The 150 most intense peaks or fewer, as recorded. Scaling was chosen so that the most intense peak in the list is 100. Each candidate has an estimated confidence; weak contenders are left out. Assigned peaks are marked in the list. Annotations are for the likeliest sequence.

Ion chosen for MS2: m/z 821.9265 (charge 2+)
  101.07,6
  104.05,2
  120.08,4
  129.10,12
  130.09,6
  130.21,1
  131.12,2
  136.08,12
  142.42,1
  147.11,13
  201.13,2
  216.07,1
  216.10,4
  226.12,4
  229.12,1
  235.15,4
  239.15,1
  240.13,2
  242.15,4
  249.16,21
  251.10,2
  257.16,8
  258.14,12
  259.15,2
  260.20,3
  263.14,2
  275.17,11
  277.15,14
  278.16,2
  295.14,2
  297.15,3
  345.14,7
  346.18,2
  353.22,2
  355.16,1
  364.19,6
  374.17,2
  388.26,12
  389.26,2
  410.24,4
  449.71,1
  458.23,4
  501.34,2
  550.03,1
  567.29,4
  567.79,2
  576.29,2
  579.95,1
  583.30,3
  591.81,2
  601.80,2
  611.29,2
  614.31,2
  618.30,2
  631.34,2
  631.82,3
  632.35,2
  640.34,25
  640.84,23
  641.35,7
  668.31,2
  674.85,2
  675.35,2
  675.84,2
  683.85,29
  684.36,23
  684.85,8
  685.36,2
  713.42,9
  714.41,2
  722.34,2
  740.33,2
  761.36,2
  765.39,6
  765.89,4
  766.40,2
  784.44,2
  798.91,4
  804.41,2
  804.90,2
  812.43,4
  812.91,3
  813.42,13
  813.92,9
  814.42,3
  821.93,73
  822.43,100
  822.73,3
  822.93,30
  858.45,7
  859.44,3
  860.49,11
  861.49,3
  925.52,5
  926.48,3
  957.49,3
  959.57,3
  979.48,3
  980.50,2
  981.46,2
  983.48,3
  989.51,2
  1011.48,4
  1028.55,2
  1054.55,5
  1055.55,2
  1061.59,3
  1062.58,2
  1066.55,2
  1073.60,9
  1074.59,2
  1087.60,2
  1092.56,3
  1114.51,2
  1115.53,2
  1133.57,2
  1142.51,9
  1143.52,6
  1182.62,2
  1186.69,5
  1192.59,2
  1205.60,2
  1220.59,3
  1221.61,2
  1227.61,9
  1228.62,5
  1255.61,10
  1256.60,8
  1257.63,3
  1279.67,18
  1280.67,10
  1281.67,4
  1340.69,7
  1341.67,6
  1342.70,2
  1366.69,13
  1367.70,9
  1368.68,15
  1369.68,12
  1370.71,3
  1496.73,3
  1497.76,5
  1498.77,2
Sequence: none found

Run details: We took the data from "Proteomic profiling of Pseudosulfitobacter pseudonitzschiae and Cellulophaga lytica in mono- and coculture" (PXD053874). The study covers Cellulophaga lytica and Pseudosulfitobacter pseudonitzschiae. The study examines how coculture on agar affects the proteomes of the marine bacteria Pseudosulfitobacter pseudonitzschiae SW and Cellulophaga lytica PlyA2, which interact through microbial hitchhiking. Monocultures of each strain and cocultures were grown on rich marine agar, with four biological replicate plates per condition, and analysed by label-free shotgun proteomics. Experimental condition: material: cells from agar colonies; medium: RMAR agar (1.2% agar). Enzyme: trypsin. Note that the data were acquired on Orbitrap Exploris 480 with HCD fragmentation.